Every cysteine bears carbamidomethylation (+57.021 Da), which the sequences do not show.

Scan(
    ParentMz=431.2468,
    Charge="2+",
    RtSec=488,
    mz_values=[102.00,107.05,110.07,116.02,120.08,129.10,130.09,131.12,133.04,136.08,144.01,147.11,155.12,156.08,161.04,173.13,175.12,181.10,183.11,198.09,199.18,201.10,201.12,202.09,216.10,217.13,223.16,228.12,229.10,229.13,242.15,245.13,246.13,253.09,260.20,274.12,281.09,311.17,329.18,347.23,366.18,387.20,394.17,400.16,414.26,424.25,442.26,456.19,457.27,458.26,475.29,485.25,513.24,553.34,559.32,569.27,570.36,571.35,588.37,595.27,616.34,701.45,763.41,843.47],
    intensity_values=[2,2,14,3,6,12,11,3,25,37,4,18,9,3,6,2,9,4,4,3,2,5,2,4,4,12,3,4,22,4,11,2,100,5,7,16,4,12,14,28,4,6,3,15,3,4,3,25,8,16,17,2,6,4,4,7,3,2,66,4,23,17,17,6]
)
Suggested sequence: CLLQSLK - confident
Modifications: only the fixed ones | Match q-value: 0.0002 | Precursor neutral mass: 860.479 Da
Explained peaks: 129.10 [y1-18], 130.09 [y1-17], 133.04 [a1], 147.11 [y1], 173.13 [internal SL-28], 183.11 [internal SL-18], 198.09 [internal QS-18], 201.12 [internal SL], 216.10 [internal QS], 242.15 [internal LQ], 246.13 [a2], 260.20 [y2], 274.12 [b2], 311.17 [internal LQS-18], 329.18 [internal LQS], 347.23 [y3], 387.20 [b3], 442.26 [internal LLQS], 457.27 [y4-18], 458.26 [y4-17], 475.29 [y4], 570.36 [y5-18], 571.35 [y5-17], 588.37 [y5], 701.45 [y6]

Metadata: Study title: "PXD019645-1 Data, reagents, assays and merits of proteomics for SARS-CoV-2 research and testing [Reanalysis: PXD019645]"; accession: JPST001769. Digested with trypsin. Acquired on Orbitrap Fusion Lumos.